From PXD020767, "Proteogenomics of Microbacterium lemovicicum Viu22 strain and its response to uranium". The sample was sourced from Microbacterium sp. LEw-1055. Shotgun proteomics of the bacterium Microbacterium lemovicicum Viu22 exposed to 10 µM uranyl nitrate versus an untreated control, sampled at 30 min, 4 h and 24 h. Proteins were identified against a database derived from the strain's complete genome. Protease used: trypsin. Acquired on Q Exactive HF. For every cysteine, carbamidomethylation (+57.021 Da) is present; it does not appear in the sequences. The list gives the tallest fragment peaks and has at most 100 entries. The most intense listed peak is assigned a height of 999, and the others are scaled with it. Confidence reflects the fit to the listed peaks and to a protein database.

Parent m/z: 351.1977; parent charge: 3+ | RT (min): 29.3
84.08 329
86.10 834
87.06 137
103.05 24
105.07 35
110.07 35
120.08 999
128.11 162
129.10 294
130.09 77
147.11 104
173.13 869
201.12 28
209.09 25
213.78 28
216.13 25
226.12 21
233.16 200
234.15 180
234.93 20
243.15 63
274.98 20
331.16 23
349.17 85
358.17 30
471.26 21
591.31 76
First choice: SIFLNKDSK
Certainty: very strong, 99%
PTMs: none | Chemical formula: C47H78N12O15 | Precursor error: +0.3 ppm | Backbone bonds with an ion: 5 of 8 | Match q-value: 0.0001 | Residues the ladder does not order: S1-I2, F3-L4, N5-K6
Explained peaks: 147.11 = y1 | 234.15 = y2 | 349.17 = y3 | 591.31 = y5 | 201.12 = b2 | 129.10 = y1-H2O | 130.09 = y1-NH3 | 216.13 = y2-H2O | 331.16 = y3-H2O | 173.13 = a2 | 243.15 = internal-NK | 358.17 = internal-NKD | 471.26 = internal-LNKD | 84.08 = immonium K-NH3 | 86.10 = immonium L/I | 87.06 = immonium N | 120.08 = immonium F